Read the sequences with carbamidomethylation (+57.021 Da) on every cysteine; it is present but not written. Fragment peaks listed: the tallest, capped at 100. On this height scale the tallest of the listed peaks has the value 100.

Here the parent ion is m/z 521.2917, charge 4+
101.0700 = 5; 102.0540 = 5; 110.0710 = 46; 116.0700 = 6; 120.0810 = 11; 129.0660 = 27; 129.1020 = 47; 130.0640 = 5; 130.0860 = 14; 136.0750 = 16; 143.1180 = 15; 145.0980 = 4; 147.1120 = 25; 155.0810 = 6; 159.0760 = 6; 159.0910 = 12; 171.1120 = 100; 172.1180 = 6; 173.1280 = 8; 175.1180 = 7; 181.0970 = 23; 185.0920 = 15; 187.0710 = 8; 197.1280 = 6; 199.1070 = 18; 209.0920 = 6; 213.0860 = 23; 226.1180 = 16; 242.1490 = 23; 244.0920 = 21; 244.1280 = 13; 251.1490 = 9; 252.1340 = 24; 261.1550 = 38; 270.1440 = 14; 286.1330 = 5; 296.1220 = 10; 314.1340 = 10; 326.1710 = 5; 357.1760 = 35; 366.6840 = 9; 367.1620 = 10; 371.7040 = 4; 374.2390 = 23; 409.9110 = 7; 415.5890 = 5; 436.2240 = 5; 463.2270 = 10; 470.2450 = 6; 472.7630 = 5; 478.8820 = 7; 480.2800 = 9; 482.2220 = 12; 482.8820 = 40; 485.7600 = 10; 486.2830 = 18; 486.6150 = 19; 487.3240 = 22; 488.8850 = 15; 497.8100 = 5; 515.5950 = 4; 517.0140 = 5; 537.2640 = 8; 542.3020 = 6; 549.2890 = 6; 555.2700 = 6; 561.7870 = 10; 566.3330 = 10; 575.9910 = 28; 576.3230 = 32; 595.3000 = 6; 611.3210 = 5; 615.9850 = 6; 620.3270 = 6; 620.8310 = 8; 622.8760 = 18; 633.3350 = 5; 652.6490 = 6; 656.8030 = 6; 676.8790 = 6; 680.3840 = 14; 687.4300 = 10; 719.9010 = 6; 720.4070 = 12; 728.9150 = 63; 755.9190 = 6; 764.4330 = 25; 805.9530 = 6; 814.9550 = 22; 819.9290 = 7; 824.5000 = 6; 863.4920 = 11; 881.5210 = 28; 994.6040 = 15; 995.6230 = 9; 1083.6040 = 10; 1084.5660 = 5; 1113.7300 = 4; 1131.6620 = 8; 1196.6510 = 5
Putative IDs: {"LGADPTAPDIHLGHTVILNK": 0.99}
Formula: C93H152N26O28; Matched intensity: 74%; Order taken from the database: L1-G2, T15-V16
Ion assignments: 171.1120 [b2], 728.9150 [y13++], 129.1020 [y1-H2O], 110.0710 [imm(H)], 261.1550 [y2], 357.1760 [b4], 576.3230 [y16+++ isotope], 881.5210 [y8], 575.9910 [y16+++], 129.0660 [internal GA], 764.4330 [y14++], 147.1120 [y1], 252.1340 [internal PTA-H2O], 374.2390 [y3], 181.0970 [internal PT-H2O], 213.0860 [internal DP], 242.1490 [b3], 487.3240 [y4], 814.9550 [y15++], 244.0920 [internal GAD], 486.6150 [y13+++ isotope], 199.1070 [internal PT], 622.8760 [y11++], 486.2830 [y13+++], 994.6040 [y9], 185.0920 [internal DP-CO], 143.1180 [a2], 270.1440 [internal PTA], 680.3840 [y12++], 130.0860 [y1-NH3], 244.1280 [y2-NH3], 482.2220 [internal PTAPD], 720.4070 [y13-NH3++], 863.4920 [y16++], 566.3330 [y10++], 463.2270 [internal PDIH], 687.4300 [y6], 314.1340 [internal DPT], 296.1220 [internal DPT-H2O], 251.1490 [internal IH], 1131.6620 [y10], 537.2640 [b6-H2O], 187.0710 [internal AD], 805.9530 [y15-H2O++], 719.9010 [y13-H2O++], 555.2700 [b6], 824.5000 [y7], 159.0760 [internal AD-CO], 755.9190 [y14-NH3++], 497.8100 [y9++], 326.1710 [internal PDI], 415.5890 [y11+++], 633.3350 [internal PDIHLG], 436.2240 [b5-H2O], 101.0700 [internal GA-CO]

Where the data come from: Recorded for this sample: organism: Phaeodactylum tricornutum; material: cells. Proteins were digested with trypsin. Which instrument? LTQ Orbitrap Velos.